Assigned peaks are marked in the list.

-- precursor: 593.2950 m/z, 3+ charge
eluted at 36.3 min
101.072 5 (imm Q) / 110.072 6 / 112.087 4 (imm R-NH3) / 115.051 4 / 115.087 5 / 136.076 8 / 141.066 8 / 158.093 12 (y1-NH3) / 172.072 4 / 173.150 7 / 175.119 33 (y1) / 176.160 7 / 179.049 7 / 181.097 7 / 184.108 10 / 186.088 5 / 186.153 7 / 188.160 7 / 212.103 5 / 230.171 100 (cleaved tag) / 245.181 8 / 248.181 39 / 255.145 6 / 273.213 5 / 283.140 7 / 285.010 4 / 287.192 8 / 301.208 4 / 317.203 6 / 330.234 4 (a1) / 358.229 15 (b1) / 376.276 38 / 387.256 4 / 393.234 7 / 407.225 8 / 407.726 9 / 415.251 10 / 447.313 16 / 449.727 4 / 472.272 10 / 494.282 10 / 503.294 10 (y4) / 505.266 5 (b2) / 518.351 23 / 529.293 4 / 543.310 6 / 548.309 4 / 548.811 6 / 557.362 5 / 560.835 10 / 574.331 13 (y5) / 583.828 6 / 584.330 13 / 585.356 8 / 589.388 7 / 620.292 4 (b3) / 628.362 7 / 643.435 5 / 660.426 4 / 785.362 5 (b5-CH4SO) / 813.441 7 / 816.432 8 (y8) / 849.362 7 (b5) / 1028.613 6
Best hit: (tmt)-QM(ox)DDNLGGQATQVR, probability 99%
Calculated monoisotopic mass: 1776.8628 Da; Error: +0.2 ppm; Share of listed intensity explained: 35%; Backbone bonds with an ion: 8 of 13; From protein: Gelsolin with villin headpeace (EMIHUDRAFT_417468, R1DUQ5); Protein's organism: Emiliania huxleyi; Precursor neutral mass: 1776.863 Da; Residues the ladder does not order: D4-N5, G7-Q9, T11-V13

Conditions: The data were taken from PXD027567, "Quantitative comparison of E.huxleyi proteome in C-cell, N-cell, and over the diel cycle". Sample origin: Emiliania huxleyi. Digestion protease: trypsin. Spectra from Q Exactive HF, fragmentation method HCD.